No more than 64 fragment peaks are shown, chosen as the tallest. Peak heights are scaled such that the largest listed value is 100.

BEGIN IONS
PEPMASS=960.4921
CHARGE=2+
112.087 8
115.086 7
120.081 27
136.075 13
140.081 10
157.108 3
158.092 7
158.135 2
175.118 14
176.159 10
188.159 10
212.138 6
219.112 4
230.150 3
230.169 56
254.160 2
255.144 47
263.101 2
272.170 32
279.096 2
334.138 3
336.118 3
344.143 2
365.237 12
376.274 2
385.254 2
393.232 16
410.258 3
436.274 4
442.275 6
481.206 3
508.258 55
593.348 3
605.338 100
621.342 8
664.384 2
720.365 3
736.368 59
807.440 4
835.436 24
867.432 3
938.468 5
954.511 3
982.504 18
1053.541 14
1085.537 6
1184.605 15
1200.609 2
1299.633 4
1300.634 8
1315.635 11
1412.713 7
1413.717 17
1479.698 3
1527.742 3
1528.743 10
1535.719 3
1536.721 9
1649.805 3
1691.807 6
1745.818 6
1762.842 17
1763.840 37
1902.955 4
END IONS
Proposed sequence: [TMT6plex]-YDLDVFAFDYGIPR - confident, 99%
Molecular formula: C89[13C]4H131N18[15N]O25
Calculated mass: 1918.9668 Da
Error: +1.5 ppm
Intensity explained: 78%
Observed mass: 1918.970 Da
Order taken from the database: none
Fragment assignments:
175.12: y1
272.17: y2
385.25: y3
442.28: y4
605.34: y5
720.37: y6
867.43: y7
938.47: y8
1085.54: y9
1184.61: y10
1299.63: y11
1412.71: y12
1527.74: y13
393.23: b1
508.26: b2
621.34: b3
736.37: b4
835.44: b5
982.50: b6
1053.54: b7
1200.61: b8
1315.64: b9
1535.72: b11
157.11: y1-18
158.09: y1-17
254.16: y2-18
255.14: y2-17
365.24: a1
593.35: a3
807.44: a5
954.51: a6
219.11: FA internal
263.10: FD internal
279.10: DY internal
334.14: AFD internal
336.12: DYG internal
344.14: DLD internal
481.21: FAFD internal
112.09: imm(R-17)
120.08: imm(F)
136.08: imm(Y)
230.17: cleaved tag

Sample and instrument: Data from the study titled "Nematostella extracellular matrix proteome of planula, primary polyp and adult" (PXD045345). The sample was prepared from Nematostella vectensis. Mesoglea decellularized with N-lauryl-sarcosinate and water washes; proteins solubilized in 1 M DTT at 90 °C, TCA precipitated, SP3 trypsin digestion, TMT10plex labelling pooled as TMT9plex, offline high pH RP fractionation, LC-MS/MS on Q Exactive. Sample details: material: decellularized mesoglea (extracellular matrix). Enzyme: trypsin. The measurements were made on Q Exactive.